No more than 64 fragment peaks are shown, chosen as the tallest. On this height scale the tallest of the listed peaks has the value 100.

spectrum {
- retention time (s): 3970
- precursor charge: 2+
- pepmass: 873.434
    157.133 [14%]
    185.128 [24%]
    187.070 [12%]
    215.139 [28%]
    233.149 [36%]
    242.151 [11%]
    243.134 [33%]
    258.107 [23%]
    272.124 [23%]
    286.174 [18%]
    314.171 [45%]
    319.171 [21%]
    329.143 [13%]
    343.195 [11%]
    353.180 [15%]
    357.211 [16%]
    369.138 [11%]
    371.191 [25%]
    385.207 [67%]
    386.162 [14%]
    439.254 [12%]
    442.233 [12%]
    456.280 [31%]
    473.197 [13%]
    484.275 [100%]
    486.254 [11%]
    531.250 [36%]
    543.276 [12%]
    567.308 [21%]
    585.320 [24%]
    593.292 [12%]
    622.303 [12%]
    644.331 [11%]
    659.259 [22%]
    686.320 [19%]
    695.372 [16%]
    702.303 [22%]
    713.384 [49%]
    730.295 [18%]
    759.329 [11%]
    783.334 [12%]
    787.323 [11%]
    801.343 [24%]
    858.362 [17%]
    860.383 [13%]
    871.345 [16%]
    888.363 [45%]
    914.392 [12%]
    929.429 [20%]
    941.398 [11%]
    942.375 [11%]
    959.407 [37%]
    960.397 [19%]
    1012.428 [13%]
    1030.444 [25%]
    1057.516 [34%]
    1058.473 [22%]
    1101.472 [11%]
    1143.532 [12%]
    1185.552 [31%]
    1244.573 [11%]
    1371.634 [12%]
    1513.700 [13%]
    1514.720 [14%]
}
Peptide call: LEAAVTQSEQQGEAALT (confidence 99%)
Chemical formula: C72H120N20O30; Theoretical neutral mass: 1744.8479 Da; Explained intensity: 57%; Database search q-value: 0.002; Source protein: Keratin, type II cuticular 87 (Krt87, Q6IMF0); Residues: 351-367; Observed mass: 1744.853 Da; Specificity: one end was not made by the enzyme; Order not shown by the fragments: L1-E2, S8-Q10, Q11-E13, L16-T17
Identified fragments: y2 +LT at 233.149, b2 +LE at 243.134, b3 +A at 314.171, b4 +A at 385.207, b5 +V at 484.275, b6 +T at 585.320, b7 +Q at 713.384, b10 +SEQ at 1057.516, b13 +QGE at 1371.634, b15 +AA at 1513.700, y4-H2O at 357.211, y5-H2O at 486.254, y6-H2O at 543.276, y9-NH3 at 929.429, y11-H2O at 1143.532, y12-H2O at 1244.573, b6-H2O at 567.308, b7-H2O at 695.372, a2 at 215.139, a3 at 286.174, a5 at 456.280, internal AL-CO at 157.133, internal AL at 185.128, internal GE at 187.070, internal AAV at 242.151, internal EQ at 258.107, internal EAA at 272.124, internal GEAA at 329.143, internal AAVT at 343.195, internal EAAV at 371.191, internal QSEQ at 473.197

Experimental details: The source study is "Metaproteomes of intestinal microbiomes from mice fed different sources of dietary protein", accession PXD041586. The protein sample was treated with trypsin for digestion. Instrument used: Q Exactive HF. Fragmentation used: HCD.